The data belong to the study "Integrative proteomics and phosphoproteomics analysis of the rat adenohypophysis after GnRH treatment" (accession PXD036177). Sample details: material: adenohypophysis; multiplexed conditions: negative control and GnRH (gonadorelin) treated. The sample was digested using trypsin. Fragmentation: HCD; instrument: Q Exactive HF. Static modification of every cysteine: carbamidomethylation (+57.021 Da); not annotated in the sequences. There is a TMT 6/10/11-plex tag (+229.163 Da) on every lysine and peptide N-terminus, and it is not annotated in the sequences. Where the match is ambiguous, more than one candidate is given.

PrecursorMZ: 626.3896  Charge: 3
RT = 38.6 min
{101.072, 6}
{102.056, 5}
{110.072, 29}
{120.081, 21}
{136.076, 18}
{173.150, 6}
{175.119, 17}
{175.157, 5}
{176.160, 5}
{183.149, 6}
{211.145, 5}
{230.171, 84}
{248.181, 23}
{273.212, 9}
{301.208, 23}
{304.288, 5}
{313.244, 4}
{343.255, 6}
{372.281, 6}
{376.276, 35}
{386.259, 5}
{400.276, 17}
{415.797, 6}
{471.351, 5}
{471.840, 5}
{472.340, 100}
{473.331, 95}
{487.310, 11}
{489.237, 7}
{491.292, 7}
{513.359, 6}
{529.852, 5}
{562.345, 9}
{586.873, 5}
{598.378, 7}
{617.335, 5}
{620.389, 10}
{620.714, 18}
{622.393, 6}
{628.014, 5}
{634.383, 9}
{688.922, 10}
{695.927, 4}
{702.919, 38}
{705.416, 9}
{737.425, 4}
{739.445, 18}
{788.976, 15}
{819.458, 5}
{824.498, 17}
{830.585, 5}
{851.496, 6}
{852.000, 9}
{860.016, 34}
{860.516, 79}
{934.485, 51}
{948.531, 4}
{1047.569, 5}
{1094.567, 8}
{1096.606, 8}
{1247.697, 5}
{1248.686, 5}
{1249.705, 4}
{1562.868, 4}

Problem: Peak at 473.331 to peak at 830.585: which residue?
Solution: The difference is 357.254, which corresponds to lysine (K) with a TMT 6/10/11-plex tag, residue mass 357.258.

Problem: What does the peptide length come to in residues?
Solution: The peptide has 11 residues.

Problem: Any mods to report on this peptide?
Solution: No, none to report.

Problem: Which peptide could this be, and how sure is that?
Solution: AVSFANDLKPK
How sure: 0.99
Other possibilities: none

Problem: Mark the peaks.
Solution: [(472.340, "y4++"), (473.331, "y2"), (230.171, "intact tag"), (934.485, "b7"), (702.919, "b9++"), (376.276, "y1"), (301.208, "b1"), (120.081, "immonium F"), (739.445, "y9++"), (620.714, "precursor-NH3+++"), (400.276, "b2"), (788.976, "y10++"), (487.310, "b3"), (620.389, "precursor-H2O+++"), (634.383, "b4"), (273.212, "a1"), (705.416, "b5"), (415.797, "y3++"), (372.281, "a2"), (622.393, "y7++"), (1047.569, "b8"), (830.585, "y3"), (586.873, "y6++"), (819.458, "b6"), (471.351, "internal LK"), (529.852, "y5++"), (695.927, "y8++")]

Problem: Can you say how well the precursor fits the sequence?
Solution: The theoretical m/z is 626.3870, which gives an error of +4.2 ppm.